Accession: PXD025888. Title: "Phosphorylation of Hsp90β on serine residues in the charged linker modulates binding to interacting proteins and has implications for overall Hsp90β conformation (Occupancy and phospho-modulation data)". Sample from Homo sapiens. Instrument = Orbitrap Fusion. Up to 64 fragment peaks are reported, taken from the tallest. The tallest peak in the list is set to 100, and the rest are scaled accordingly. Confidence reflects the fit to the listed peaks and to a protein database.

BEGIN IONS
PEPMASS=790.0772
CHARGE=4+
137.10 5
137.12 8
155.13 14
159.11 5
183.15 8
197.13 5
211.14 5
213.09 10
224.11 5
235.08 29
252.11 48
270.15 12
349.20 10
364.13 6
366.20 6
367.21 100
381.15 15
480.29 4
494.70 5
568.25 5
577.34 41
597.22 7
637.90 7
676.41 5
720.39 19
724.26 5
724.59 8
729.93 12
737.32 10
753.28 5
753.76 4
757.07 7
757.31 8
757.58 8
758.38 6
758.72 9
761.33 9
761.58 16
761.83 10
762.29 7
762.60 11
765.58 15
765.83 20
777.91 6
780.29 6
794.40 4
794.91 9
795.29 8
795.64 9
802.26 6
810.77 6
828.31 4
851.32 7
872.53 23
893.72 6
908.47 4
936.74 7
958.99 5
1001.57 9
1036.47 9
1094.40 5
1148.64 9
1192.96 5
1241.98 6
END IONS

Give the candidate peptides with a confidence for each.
{"NHETDGGS[Phospho]AHGDDDDDGPHFEPVVPLPDK[Label:13C(6)15N(2)]": "95%", "NHET[Phospho]DGGSAHGDDDDDGPHFEPVVPLPDK[Label:13C(6)15N(2)]": "5%"}
These differ only in where the modification sits.

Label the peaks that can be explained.
367.21 (y3), 252.11 (b2), 577.34 (y5), 235.08 (b2-NH3), 872.53 (y8), 765.83 (parent-H3PO4++++ 13C), 720.39 (y13++), 761.58 (y28++++), 381.15 (b3), 765.58 (parent-H3PO4++++), 155.13 (y1), 270.15 (y2), 213.09 (internal PD), 349.20 (y3-H2O), 761.83 (y28++++ 13C), 1036.47 (y19++), 1148.64 (y10), 1001.57 (y9), 183.15 (internal PL-CO), 137.12 (y1-H2O), 597.22 (b5), 851.32 (b9-H3PO4), 780.29 (b8-H3PO4), 777.91 (y14++), 364.13 (b3-NH3), 810.77 (b16-H3PO4++), 494.70 (b10-H3PO4++), 197.13 (internal PV), 1094.40 (b21-H3PO4++), 224.11 (a2), 676.41 (y6), 211.14 (internal PL), 480.29 (y4)